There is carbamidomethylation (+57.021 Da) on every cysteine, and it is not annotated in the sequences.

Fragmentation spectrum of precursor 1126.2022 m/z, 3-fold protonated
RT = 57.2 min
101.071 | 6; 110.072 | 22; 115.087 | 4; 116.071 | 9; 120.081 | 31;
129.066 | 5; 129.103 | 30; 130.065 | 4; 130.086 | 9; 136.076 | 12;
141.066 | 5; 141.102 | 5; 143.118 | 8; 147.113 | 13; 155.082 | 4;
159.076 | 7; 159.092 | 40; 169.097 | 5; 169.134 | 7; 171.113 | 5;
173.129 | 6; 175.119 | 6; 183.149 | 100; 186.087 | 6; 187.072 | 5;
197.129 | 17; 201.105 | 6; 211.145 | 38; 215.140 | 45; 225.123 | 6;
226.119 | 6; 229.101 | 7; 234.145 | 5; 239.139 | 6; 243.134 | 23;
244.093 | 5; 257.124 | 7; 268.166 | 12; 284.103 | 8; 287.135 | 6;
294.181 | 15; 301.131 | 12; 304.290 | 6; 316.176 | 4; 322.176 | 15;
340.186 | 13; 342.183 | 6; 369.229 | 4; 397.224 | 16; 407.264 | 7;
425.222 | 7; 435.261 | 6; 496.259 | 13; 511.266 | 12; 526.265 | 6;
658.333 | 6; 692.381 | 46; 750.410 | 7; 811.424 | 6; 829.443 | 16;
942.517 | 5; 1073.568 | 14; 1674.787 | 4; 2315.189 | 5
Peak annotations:
147.113  y1
294.181  y2
425.222  y3
496.259  y4
692.381  y6
829.443  y7
942.517  y8
1073.568  y9
1674.787  y15
243.134  b2
340.186  b3
129.103  y1-H2O
130.086  y1-NH3
225.123  b2-H2O
322.176  b3-H2O
435.261  b4-H2O
215.140  a2
141.066  internal TG-H2O
143.118  internal AV-CO
159.076  internal TG
169.134  internal PV-CO
171.113  internal AV
183.149  internal LP-CO
186.087  internal GQ
187.072  internal GE
197.129  internal PV
211.145  internal LP
244.093  internal EN
257.124  internal GQA
268.166  internal PVA
287.135  internal TGQ
301.131  internal WN
397.224  internal PIW
511.266  internal PIWN
658.333  internal PIWNF
101.071  Imm-Q
110.072  Imm-H
120.081  Imm-F
159.092  Imm-W
Candidate sequences:
  ELPIWNFDGSSTGQAVGENSDVMIHPVAMFK, probability 90%
Mods: none
Theoretical neutral mass: 3375.5904 Da
Precursor error: -1.7 ppm
Matched intensity: 81%
Backbone bonds with an ion: 11 of 30
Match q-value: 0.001
Residues the ladder does not order: E1-L2, I4-V16, G17-V22, P26-V27

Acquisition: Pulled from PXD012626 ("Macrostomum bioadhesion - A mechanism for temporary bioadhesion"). Sample source (organism): Macrostomum lignano. Recorded for this sample: strain: DV1. Proteolytic enzyme: trypsin. Spectra from Q Exactive, fragmentation method HCD.